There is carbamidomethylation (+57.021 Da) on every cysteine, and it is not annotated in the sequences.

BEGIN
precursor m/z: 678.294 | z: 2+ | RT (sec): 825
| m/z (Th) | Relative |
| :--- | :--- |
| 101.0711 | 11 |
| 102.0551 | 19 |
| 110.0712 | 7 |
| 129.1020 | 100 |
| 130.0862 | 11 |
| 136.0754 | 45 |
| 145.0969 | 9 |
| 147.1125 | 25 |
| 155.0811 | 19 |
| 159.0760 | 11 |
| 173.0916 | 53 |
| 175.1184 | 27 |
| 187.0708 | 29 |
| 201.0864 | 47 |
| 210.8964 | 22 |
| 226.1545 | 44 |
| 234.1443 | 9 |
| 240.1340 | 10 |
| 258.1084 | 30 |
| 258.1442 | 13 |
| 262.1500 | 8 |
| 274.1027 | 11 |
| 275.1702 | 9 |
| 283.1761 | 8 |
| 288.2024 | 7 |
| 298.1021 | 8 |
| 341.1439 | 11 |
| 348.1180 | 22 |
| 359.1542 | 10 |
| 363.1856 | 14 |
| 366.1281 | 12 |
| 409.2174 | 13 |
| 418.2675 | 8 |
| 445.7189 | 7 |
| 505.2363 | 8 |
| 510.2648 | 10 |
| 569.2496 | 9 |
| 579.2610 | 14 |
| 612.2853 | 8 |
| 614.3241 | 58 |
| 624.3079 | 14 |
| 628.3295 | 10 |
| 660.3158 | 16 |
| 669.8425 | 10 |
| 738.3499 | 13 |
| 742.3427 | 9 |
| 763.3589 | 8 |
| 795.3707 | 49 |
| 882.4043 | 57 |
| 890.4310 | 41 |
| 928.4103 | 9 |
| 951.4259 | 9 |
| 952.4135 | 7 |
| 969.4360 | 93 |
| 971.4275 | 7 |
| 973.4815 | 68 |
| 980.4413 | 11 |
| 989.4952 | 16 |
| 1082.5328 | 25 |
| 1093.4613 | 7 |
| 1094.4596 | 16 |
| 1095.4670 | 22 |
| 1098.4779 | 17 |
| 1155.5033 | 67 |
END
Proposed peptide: AEGESSGNNTFSR
Conf.: 0.99
Alternatives: none
Calculated monoisotopic mass: 1354.5749 Da; Explained intensity: 40%; Cleavages seen: 11 of 12; Precursor neutral mass: 1354.573 Da
Assigned peaks: 175.1184 = y_1, 262.1500 = y_2, 409.2174 = y_3, 510.2648 = y_4, 624.3079 = y_5, 738.3499 = y_6, 795.3707 = y_7, 882.4043 = y_8, 969.4360 = y_9, 1098.4779 = y_10, 1155.5033 = y_11, 201.0864 = b_2, 258.1084 = b_3, 951.4259 = y_9-H2O, 952.4135 = y_9-NH3, 569.2496 = y_11-H2O^2, 173.0916 = a_2, 274.1027 = internal GES, 102.0551 = immonium E

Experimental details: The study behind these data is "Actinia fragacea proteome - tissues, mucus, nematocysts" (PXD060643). Sample: Actinia fragacea. Recorded for this sample: extract: SDT buffer protein extract, trypsin digest. Digestion of the proteins employed trypsin. The data come from Q Exactive HF.